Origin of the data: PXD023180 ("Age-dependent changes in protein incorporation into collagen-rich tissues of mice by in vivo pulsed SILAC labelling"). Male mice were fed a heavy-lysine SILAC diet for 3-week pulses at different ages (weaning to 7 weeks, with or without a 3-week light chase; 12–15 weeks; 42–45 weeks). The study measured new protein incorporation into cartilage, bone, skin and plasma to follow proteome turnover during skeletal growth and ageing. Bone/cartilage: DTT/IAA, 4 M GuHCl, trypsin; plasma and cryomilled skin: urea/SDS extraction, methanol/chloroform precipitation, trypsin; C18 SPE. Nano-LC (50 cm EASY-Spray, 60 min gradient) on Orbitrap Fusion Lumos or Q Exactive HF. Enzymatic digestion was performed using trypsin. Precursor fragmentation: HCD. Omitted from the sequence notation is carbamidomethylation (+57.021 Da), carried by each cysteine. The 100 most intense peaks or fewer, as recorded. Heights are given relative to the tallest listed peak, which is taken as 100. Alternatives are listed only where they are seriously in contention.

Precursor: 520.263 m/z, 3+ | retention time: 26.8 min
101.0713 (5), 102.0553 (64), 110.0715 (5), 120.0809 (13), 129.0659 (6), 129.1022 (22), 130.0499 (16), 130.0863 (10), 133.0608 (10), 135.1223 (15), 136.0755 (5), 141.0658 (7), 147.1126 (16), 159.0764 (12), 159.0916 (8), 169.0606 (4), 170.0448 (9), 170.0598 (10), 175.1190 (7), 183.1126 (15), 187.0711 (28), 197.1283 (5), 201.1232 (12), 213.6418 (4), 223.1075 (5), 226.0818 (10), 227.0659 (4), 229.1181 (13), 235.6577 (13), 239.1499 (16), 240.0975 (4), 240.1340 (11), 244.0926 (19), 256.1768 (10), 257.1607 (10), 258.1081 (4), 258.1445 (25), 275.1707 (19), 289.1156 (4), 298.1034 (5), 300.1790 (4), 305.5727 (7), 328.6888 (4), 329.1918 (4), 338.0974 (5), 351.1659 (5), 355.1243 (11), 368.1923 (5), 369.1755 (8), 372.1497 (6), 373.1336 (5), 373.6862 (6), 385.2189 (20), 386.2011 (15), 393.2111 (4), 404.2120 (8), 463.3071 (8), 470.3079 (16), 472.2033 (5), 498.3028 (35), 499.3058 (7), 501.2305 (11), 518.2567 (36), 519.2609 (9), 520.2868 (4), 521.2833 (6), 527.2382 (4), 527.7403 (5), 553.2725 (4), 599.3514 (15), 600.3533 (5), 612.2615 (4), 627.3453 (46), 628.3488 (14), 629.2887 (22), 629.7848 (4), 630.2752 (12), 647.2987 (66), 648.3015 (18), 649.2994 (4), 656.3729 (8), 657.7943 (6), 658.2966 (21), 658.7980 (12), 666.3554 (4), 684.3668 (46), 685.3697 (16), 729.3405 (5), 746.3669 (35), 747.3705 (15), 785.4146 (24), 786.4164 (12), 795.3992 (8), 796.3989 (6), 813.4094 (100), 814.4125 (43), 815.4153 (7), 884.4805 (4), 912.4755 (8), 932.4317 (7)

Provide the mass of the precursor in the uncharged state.
Subtract 1.00728 from the m/z and multiply the result by 3: 1557.767 Da.

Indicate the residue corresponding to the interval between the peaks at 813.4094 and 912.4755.
The step is 99.0661; valine (V) has residue mass 99.0684 and matches it.

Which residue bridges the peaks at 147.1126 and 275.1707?
For a gap of 128.0581, the match is glutamine (Q), with residue mass 128.0586.

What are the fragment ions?
813.4094 is b7; 647.2987 is y5; 102.0553 is E immonium; 684.3668 is b6; 627.3453 is b5; 814.4125 is b7 isotope; 518.2567 is y4; 498.3028 is b4; 746.3669 is y6; 187.0711 is internal-EG; 258.1445 is y2-NH3; 785.4146 is a7; 129.1022 is y1-H2O; 629.2887 is y5-H2O; 385.2189 is b3; 275.1707 is y2; 244.0926 is internal-EN; 648.3015 is y5 isotope; 239.1499 is b2-NH3; 147.1126 is y1; 470.3079 is a4; 685.3697 is b6 isotope; 599.3514 is a5; 386.2011 is y3-H2O; 747.3705 is y6 isotope; 628.3488 is b5 isotope; 229.1181 is internal-EV; 120.0809 is b2-NH3++; 786.4164 is a7 isotope; 201.1232 is internal-EV-CO; 159.0764 is internal-EG-CO; 630.2752 is y5-NH3; 355.1243 is internal-ENE-H2O; 501.2305 is y4-NH3; 226.0818 is internal-EN-H2O; 130.0863 is y1-NH3; 256.1768 is b2; 257.1607 is y2-H2O; 519.2609 is y4 isotope; 404.2120 is y3; 795.3992 is b7-H2O; 912.4755 is b8; 656.3729 is a6; 499.3058 is b4 isotope; 815.4153 is b7 2nd isotope; 932.4317 is y8; 372.1497 is internal-NEQ; 373.6862 is y6++; 796.3989 is b7-H2O isotope; 101.0713 is Q immonium; 368.1923 is b3-NH3; 729.3405 is y6-NH3; 472.2033 is internal-EVEN; 600.3533 is a5 isotope; 373.1336 is internal-ENE; 649.2994 is y5 2nd isotope; 666.3554 is b6-H2O; 258.1081 is internal-EQ; 240.0975 is internal-EQ-H2O; 884.4805 is a8; 169.0606 is internal-EG-H2O

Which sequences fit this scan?
  VRELEGEVENEQK | 99%

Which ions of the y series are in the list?
y1, y2, y3, y4, y5, y6 and y8.

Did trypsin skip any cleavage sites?
1, namely after R2.

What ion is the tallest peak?
mz=813.4094; ion=b7; description=the first 7 residues (VRELEGE), charge 1+